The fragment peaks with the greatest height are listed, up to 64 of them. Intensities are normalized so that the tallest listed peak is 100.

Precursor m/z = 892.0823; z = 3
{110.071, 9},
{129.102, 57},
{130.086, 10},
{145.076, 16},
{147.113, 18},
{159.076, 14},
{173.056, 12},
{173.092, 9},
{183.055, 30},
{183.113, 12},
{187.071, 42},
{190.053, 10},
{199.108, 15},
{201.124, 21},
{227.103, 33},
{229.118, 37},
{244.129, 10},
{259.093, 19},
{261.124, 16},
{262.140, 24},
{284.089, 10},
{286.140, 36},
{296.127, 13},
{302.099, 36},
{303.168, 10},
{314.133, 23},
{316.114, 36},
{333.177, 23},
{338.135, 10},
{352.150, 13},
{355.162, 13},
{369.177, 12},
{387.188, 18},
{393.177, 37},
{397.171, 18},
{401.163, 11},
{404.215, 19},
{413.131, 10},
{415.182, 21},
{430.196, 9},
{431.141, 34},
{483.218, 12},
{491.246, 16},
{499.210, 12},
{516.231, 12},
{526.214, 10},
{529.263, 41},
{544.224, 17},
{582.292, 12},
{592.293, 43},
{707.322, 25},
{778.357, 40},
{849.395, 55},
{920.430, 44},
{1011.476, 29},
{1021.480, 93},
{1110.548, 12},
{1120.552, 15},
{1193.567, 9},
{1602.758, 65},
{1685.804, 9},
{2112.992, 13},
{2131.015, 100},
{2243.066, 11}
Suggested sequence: LDGEEPESSKPEQQVTAAADTSAADK, probability 0.99
PTMs: none | Elemental formula: C109H176N30O48 | Theoretical neutral mass: 2673.2253 Da | Precursor mass error: -0.1 ppm | Intensity explained: 82% | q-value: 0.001 | Protein's organism: Spodoptera frugiperda | Order taken from the database: L1-D2, P6-K10, P11-Q14
Ion assignments:
mz,ion
147.113,y1
262.140,y2
333.177,y3
404.215,y4
491.246,y5
592.293,y6
707.322,y7
778.357,y8
849.395,y9
920.430,y10
1021.480,y11
1120.552,y12
1602.758,y16
2131.015,y21
229.118,b2
286.140,b3
415.182,b4
544.224,b5
129.102,y1-H2O
130.086,y1-NH3
244.129,y2-H2O
387.188,y4-NH3
2112.992,y21-H2O
397.171,b4-H2O
526.214,b5-H2O
201.124,a2
516.231,a5
159.076,int(SA)
173.056,int(DG)
173.092,int(TA)
187.071,int(GE)
199.108,int(EP-CO)
227.103,int(EP)
259.093,int(EE)
284.089,int(DGE-H2O)
296.127,int(PES-H2O)
302.099,int(DGE)
303.168,int(SSK)
314.133,int(PES)
316.114,int(GEE)
355.162,int(PEQ)
431.141,int(DGEE)
483.218,int(PEQQ)
529.263,int(PESSK)
582.292,int(PEQQV)

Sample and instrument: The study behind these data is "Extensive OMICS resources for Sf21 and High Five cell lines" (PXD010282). Species in the dataset: Spodoptera frugiperda and Trichoplusia ni. Digestion was done with trypsin. Peaks come from MaxQuant's processed lists, in which most multiply charged fragments are given as 1+.